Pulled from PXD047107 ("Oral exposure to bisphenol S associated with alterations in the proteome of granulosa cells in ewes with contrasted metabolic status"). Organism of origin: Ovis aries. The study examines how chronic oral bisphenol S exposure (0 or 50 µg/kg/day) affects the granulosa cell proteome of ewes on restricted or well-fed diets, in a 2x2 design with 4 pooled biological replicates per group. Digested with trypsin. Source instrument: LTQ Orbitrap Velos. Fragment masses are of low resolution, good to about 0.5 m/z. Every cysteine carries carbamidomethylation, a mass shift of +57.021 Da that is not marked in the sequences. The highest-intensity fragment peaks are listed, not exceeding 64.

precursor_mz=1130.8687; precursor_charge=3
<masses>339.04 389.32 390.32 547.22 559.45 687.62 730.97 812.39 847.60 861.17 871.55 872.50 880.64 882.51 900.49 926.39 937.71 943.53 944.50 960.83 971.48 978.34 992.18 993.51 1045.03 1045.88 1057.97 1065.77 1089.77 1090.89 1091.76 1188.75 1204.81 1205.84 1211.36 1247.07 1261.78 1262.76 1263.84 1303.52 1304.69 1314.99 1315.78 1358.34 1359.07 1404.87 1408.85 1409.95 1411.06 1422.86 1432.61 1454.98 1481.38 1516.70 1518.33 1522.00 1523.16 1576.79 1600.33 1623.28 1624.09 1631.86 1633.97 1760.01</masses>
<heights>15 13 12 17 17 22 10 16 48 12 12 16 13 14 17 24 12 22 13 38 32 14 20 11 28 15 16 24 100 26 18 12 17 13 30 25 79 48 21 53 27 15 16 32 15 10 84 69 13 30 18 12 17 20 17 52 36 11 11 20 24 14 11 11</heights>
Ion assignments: 1089.77 [y9], 1408.85 [y12], 1261.78 [y11], 1409.95 [y12 iso1], 1303.52 [b12], 1522.00 [y13], 847.60 [y7], 1262.76 [y11 iso1], 960.83 [y8], 1523.16 [y13 iso1], 971.48 [b9], 1358.34 [y24 2+], 1422.86 [y25 2+], 1045.03 [y18 2+], 1304.69 [b12 iso1], 1090.89 [y9 iso1], 1065.77 [b19 2+], 687.62 [y6], 992.18 [b18 2+], 559.45 [y5], 1204.81 [y10], 547.22 [b5], 900.49 [b8], 872.50 [a8], 1314.99 [y23 2+], 1631.86 [b15], 882.51 [b8-H2O], 389.32 [y3], 880.64 [y15 2+], 1205.84 [y10 iso1], 1760.01 [y15]
Best match: TCVADESHAGCDKSLHTLFGDELCKVATLR
Confidence in the match: almost certain
Modified residues: only the fixed ones | Molecular formula: C141H228N42O49S3 | Theoretical neutral mass: 3389.5802 Da | Order not shown by the fragments: T1-D5, G10-D12, K13-L15, H16-T17, V26-A27, T28-R30